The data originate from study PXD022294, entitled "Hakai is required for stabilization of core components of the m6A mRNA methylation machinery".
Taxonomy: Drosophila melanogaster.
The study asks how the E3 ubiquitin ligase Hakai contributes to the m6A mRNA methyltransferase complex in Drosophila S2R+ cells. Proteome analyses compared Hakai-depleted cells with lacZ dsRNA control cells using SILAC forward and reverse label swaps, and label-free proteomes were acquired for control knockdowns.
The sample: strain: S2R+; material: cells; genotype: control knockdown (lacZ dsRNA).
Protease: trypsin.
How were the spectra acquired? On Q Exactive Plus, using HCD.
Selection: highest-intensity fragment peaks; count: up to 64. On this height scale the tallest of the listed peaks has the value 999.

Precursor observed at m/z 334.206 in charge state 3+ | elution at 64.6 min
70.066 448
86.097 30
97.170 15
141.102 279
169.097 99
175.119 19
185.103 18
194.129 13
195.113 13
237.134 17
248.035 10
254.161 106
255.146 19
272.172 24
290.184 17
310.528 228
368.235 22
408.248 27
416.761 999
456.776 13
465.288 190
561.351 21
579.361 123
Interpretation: APPRPPLPR [99%]
Modifications: none
Intensity explained: 97%
Backbone bonds with an ion: 6 of 8
Protein's organism: Drosophila melanogaster
Neutral mass: 999.596 Da
Peak assignments:
416.761  y7^2+
70.066  imm. P
141.102  a2
310.528  y8^3+
465.288  y8^2+
579.361  y5
254.161  y2-H2O
169.097  b2
86.097  imm. L/I
408.248  y7-NH3^2+
272.172  y2
368.235  y6^2+
561.351  PRPPL internal
255.146  y2-NH3
175.119  y1
290.184  y5^2+
195.113  PP internal
456.776  y8-NH3^2+